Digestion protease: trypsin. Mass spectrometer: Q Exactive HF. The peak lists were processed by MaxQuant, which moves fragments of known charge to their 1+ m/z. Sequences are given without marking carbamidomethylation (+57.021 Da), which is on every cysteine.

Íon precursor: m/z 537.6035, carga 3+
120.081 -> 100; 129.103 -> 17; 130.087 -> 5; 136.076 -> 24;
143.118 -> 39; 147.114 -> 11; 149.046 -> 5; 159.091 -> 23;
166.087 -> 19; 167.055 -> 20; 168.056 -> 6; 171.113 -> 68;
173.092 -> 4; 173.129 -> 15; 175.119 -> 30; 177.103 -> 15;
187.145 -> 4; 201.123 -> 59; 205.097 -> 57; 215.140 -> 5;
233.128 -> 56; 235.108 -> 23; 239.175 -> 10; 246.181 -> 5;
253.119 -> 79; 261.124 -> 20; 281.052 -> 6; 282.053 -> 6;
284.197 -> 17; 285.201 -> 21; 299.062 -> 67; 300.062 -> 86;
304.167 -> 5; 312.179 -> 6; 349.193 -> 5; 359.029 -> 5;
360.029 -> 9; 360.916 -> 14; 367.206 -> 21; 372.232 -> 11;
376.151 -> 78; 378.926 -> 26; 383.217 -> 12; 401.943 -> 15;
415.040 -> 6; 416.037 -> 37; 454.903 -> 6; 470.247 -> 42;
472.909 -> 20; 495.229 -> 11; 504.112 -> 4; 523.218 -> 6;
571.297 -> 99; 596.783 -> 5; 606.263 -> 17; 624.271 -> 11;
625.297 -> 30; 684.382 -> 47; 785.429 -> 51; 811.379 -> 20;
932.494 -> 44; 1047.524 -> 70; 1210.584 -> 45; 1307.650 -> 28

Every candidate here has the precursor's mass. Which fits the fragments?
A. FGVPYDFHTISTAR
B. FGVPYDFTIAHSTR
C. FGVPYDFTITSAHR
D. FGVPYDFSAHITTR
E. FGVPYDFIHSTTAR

FGVPYDFTITSAHR (C). The b and y ions that match come to 8 for A, 10 for B, 13 for C, 8 for D and 8 for E.

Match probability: 99%
Peak assignments: F immonium at 120.08 | Y immonium at 136.08 | y1 at 175.12 | a2 at 177.10 | b2 at 205.10 | b3 at 304.17 | y2 at 312.18 | int. PYD at 376.15 | y3 at 383.22 | y4 at 470.25 | int. PYDF at 523.22 | y5 at 571.30 | int. PYDFT at 624.27 | y6 at 684.38 | y7 at 785.43 | y8 at 932.49 | y9 at 1047.52 | y10 at 1210.58 | y11 at 1307.65